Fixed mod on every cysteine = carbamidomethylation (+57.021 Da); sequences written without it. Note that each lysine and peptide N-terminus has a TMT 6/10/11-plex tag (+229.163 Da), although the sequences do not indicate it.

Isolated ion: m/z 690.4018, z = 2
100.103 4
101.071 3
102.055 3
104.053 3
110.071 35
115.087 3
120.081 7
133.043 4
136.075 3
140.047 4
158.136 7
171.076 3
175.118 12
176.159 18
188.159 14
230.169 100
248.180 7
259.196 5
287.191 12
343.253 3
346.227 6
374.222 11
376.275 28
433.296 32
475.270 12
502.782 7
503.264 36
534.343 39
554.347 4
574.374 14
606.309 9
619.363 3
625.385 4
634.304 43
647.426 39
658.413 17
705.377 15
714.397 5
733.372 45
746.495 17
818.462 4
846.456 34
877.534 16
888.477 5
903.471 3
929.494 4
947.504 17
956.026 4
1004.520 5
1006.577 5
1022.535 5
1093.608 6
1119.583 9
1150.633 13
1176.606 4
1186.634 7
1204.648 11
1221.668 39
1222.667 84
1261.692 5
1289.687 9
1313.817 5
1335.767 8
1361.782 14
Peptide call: GSEMVLTGK
Estimated confidence: 0.99
Alternatives: nothing close
Monoisotopic mass: 1378.7896 Da
Matched intensity: 57%
Bonds covered: 8 of 8
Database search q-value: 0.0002
Assignments: immonium E at 102.055 | immonium M at 104.053 | tag ion at 230.169 | a1 at 259.196 | b1 at 287.191 | a2 at 346.227 | b2 at 374.222 | y1 at 376.275 | y2 at 433.296 | a3 at 475.270 | b3 at 503.264 | y3 at 534.343 | a4 at 606.309 | b4 at 634.304 | y4 at 647.426 | a5 at 705.377 | b5 at 733.372 | y5 at 746.495 | a6 at 818.462 | b6 at 846.456 | y6 at 877.534 | b7-H2O at 929.494 | b7 at 947.504 | b8 at 1004.520 | y7 at 1006.577 | y8 at 1093.608

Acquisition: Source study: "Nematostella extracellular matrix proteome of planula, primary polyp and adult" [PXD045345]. The material is from Nematostella vectensis. Sample details: material: decellularized mesoglea (extracellular matrix). Proteolytic enzyme: trypsin. Spectra from Q Exactive.